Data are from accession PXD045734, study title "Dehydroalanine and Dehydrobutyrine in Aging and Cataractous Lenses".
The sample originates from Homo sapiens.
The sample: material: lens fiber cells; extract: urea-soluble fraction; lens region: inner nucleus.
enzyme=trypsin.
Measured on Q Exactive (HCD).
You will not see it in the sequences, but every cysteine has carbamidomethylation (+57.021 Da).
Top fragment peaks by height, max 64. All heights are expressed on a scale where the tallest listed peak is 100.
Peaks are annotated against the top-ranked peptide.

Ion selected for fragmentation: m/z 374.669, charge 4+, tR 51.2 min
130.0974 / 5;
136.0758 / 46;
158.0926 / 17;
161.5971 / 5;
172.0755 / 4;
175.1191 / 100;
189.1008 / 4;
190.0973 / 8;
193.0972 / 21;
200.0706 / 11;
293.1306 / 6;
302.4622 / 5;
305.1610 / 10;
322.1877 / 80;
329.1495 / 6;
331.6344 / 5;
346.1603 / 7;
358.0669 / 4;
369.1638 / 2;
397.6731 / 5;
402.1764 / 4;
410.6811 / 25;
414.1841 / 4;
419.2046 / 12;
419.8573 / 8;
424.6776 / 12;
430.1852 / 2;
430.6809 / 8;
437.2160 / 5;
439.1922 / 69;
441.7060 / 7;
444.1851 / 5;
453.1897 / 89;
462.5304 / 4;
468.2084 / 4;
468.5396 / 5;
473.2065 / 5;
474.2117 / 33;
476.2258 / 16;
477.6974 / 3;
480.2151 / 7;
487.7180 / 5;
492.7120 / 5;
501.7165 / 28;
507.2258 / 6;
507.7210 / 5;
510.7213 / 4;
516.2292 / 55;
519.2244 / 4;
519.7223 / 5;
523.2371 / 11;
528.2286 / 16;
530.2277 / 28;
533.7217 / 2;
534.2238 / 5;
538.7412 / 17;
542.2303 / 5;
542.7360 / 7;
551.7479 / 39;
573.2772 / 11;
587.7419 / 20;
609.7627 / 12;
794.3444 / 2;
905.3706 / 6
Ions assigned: -
Putative peptide: unidentified
Observed mass: 1494.647 Da